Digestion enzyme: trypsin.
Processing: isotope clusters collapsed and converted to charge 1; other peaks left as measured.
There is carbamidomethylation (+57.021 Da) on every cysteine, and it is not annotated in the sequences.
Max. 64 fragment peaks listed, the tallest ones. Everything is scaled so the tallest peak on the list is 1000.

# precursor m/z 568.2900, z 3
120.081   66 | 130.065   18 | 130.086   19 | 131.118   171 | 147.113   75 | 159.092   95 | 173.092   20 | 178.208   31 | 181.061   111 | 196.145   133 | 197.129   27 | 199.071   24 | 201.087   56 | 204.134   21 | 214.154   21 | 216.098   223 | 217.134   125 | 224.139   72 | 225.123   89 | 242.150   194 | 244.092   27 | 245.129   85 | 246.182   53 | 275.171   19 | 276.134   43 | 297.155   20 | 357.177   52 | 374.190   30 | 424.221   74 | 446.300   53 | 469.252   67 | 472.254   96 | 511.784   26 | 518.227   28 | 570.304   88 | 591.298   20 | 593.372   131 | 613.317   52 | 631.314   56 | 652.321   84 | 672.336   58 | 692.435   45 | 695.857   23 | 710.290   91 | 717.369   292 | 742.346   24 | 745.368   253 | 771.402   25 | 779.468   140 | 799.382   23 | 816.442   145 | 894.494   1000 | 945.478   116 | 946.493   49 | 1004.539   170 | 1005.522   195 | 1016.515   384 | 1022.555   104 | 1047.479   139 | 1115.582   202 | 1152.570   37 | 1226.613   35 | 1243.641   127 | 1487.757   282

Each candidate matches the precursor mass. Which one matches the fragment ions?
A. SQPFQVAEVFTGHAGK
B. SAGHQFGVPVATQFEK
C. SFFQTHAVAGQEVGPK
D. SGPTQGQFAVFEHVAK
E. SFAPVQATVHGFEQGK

Answer: A
Count the b and y ions that match: 14 for A, 5 for B, 1 for C, 1 for D and 2 for E.

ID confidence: secure
Annotated peaks: [(147.113, "y1"), (204.134, "y2"), (275.171, "y3"), (469.252, "y5"), (570.304, "y6"), (717.369, "y7"), (816.442, "y8"), (945.478, "y9"), (1016.515, "y10"), (1115.582, "y11"), (1243.641, "y12"), (695.857, "y13(2+)"), (1487.757, "y14"), (216.098, "b2"), (130.086, "y1-NH3"), (1226.613, "y12-NH3"), (613.317, "y12-H2O(2+)"), (199.071, "b2-NH3"), (472.254, "int PFQV"), (672.336, "int PFQVAE"), (120.081, "imm. F")]